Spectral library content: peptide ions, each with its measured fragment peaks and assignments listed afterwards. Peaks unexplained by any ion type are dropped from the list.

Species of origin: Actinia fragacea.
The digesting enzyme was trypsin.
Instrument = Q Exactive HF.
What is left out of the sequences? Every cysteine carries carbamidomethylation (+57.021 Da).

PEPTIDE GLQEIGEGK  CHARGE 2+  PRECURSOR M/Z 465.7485
101.0710:29 "immonium Q"
102.0550:6 "immonium E"
129.1019:30 "y1-H2O+"
130.0857:8 "y1-NH3+"
143.1174:100 "a2+"
147.1121:15 "y1+"
159.0759:9 "internal-GE-CO"
169.0600:5 "internal-GE-H2O"
171.1122:29 "b2+"
186.1229:8 "y2-H2O+"
187.0708:11 "internal-GE"
187.1072:5 "y2-NH3+"
204.1336:50 "y2+"
230.1129:5 "internal-QE-CO"
258.1075:8 "internal-QE"
299.1699:7 "b3+"
300.1541:5 "internal-EIG"
315.1647:5 "y3-H2O+"
333.1750:6 "y3+"
371.6886:25 "y7-H2O++"
390.1961:46 "y4+"
614.3130:11 "y6-H2O+"
632.3222:25 "y6+"
742.3706:12 "y7-H2O+"
743.3533:28 "y7-NH3+"
760.3819:15 "y7+"
Match confidence: 99%